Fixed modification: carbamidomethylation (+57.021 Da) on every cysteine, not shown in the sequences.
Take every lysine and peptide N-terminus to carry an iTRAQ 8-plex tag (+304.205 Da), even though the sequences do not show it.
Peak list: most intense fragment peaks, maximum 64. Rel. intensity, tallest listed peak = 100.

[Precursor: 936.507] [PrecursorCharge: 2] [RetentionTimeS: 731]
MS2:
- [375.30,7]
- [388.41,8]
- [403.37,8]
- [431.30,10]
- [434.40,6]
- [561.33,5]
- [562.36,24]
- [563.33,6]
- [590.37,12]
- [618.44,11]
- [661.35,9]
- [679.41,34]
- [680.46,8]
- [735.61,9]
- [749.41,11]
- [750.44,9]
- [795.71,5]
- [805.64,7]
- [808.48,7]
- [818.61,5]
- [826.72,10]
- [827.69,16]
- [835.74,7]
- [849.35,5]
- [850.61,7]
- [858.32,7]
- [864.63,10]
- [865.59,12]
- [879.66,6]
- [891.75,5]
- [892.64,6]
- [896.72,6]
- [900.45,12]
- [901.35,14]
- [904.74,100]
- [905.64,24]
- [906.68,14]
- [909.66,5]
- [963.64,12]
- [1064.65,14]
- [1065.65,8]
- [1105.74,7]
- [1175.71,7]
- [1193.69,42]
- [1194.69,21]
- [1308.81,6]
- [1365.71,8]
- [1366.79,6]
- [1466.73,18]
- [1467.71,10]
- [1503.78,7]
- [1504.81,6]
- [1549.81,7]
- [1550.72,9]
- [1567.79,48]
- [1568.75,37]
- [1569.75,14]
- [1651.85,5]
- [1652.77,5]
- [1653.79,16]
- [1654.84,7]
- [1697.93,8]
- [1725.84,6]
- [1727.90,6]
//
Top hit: TTGDETGAKVER
Confidence: high, 90%
Share of listed intensity explained: 31%; Bonds covered: 9 of 11; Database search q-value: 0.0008; Measured neutral mass: 1870.999 Da
Peak assignments:
* 403.37 = y3
* 661.35 = b4-H2O
* 679.41 = b4
* 680.46 = b4 M+1
* 735.61 = b9^2
* 808.48 = b5
* 818.61 = y4-NH3
* 835.74 = y4
* 963.64 = y6
* 1064.65 = y7
* 1065.65 = y7 M+1
* 1175.71 = y8-H2O
* 1193.69 = y8
* 1194.69 = y8 M+1
* 1308.81 = y9
* 1365.71 = y10
* 1366.79 = y10 M+1
* 1466.73 = y11
* 1467.71 = y11 M+1
* 1697.93 = b11

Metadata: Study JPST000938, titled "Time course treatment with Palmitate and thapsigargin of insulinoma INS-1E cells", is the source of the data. The origin of the sample is Rattus rattus. The sample: material: INS-1E insulinoma cells; strain: INS-1E. The enzyme used for digestion was trypsin. These are CID spectra acquired on LTQ Orbitrap Velos. Fragment masses are of low resolution, good to about 0.5 m/z.